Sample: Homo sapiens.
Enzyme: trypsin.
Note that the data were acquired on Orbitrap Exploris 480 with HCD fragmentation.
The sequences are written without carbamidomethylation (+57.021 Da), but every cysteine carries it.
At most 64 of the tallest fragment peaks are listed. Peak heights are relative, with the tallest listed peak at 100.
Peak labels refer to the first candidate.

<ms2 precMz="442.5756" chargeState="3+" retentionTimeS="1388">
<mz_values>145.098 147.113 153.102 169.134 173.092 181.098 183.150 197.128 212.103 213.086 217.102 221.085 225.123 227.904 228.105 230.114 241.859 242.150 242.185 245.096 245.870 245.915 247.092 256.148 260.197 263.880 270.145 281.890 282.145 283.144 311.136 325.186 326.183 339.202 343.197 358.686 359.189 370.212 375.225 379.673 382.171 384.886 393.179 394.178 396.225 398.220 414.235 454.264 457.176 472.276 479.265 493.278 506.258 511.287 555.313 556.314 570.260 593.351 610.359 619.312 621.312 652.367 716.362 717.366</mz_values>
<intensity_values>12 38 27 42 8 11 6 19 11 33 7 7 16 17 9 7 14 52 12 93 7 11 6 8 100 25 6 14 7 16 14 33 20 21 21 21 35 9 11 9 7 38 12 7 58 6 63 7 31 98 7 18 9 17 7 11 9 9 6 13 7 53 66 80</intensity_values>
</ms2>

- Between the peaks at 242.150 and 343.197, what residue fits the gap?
  Delta = 101.047; match: threonine (T) (residue mass 101.048).

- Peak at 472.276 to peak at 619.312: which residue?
  The separation is 147.036, consistent with methionine (M) with oxidation at residue mass 147.035.

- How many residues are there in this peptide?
  12 residues long.

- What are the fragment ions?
  260.197 -> y2; 472.276 -> y4; 245.096 -> int. PM(ox); 716.362 -> y6; 414.235 -> b4; 396.225 -> b4-H2O; 652.367 -> y6-CH4SO; 242.150 -> b2; 169.134 -> int. PV-CO; 147.113 -> y1; 213.086 -> int. PD; 325.186 -> b3-H2O; 457.176 -> int. PM(ox)PD; 358.686 -> y6²⁺; 343.197 -> b3; 197.128 -> int. PV; 493.278 -> b5-H2O; 511.287 -> b5; 225.123 -> b2-NH3; 619.312 -> y5; 145.098 -> int. TA-CO; 242.185 -> y2-H2O; 212.103 -> int. QT-H2O; 375.225 -> y3; 570.260 -> int. PM(ox)PDL; 173.092 -> int. TA; 555.313 -> y5-CH4SO; 230.114 -> int. QT; 454.264 -> y4-H2O; 217.102 -> int. PM(ox)-CO; 610.359 -> b6; 270.145 -> int. TAP

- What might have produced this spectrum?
  LQTAPVPM(ox)PDLK
Posterior probability: 0.99
Not ruled out: nothing close

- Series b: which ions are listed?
  b2, b3, b4, b5 and b6.

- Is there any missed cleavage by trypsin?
  No missed cleavages.

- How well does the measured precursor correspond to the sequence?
  Calculated m/z 442.5760 implies an error of -0.8 ppm.

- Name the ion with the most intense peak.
  m/z 260.197 is y2: the last 2 residues (LK), charge 1+.